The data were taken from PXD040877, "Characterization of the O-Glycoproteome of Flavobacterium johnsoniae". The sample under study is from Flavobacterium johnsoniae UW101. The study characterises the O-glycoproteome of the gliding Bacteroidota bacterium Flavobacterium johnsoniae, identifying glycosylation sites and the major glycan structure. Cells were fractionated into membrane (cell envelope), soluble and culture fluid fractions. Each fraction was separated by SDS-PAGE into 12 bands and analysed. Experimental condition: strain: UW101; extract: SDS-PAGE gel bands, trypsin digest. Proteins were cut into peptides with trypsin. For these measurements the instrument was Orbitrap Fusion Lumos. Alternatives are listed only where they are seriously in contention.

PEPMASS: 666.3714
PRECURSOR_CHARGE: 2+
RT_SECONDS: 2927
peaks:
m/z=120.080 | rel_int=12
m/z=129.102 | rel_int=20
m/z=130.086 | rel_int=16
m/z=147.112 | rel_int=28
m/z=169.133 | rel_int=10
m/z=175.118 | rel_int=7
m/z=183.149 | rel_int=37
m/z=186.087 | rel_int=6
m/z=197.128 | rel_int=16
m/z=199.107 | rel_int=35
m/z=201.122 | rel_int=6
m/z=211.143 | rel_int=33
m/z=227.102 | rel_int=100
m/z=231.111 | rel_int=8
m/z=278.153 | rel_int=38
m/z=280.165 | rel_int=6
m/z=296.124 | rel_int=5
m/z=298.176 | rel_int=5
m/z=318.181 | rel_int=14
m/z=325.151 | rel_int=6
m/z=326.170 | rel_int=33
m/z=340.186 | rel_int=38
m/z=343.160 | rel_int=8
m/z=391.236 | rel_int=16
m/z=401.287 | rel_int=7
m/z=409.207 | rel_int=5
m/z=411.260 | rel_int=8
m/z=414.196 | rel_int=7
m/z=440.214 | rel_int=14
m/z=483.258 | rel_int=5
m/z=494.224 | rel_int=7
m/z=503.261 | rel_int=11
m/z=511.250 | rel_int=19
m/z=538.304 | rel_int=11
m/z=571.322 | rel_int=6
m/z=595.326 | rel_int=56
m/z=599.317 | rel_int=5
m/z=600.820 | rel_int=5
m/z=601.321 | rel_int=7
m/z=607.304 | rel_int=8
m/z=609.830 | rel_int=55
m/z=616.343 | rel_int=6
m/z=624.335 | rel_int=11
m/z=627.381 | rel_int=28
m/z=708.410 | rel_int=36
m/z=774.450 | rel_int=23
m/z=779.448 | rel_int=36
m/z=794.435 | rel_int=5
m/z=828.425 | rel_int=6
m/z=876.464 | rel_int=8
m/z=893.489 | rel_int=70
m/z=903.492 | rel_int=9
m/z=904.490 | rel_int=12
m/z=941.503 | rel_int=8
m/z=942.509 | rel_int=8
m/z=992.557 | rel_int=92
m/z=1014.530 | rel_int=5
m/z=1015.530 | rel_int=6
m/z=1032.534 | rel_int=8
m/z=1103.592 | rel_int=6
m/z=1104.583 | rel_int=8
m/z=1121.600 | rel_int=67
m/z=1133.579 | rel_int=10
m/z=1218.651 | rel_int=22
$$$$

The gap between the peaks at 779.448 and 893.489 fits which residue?
gap=114.041; residue=asparagine (N); residue mass=114.043

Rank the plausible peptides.
LPEVNAIGFLMK, probability 99%

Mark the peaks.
[(120.08, "imm(F)"), (129.10, "y(1)-H2O"), (130.09, "y(1)-NH3"), (147.11, "y(1)"), (183.15, "a(2)"), (186.09, "internal NA"), (199.11, "internal PE-CO"), (211.14, "b(2)"), (227.10, "internal PE"), (278.15, "y(2)"), (318.18, "internal IGF"), (325.15, "internal EVN-H2O"), (326.17, "internal PEV"), (340.19, "b(3)"), (343.16, "internal EVN"), (391.24, "y(3)"), (414.20, "internal EVNA"), (440.21, "internal PEVN"), (511.25, "internal PEVNA"), (538.30, "y(4)"), (595.33, "y(5)"), (600.82, "y(11)-H2O²⁺"), (601.32, "y(11)-NH3²⁺"), (607.30, "b(6)-NH3"), (609.83, "y(11)²⁺"), (624.34, "b(6)"), (708.41, "y(6)"), (779.45, "y(7)"), (794.44, "b(8)"), (876.46, "y(8)-NH3"), (893.49, "y(8)"), (941.50, "b(9)"), (942.51, "b(9) M+1"), (992.56, "y(9)"), (1103.59, "y(10)-H2O"), (1104.58, "y(10)-NH3"), (1121.60, "y(10)"), (1218.65, "y(11)")]

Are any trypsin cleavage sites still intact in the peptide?
Zero missed sites.

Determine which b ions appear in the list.
b2, b3, b6, b8 and b9.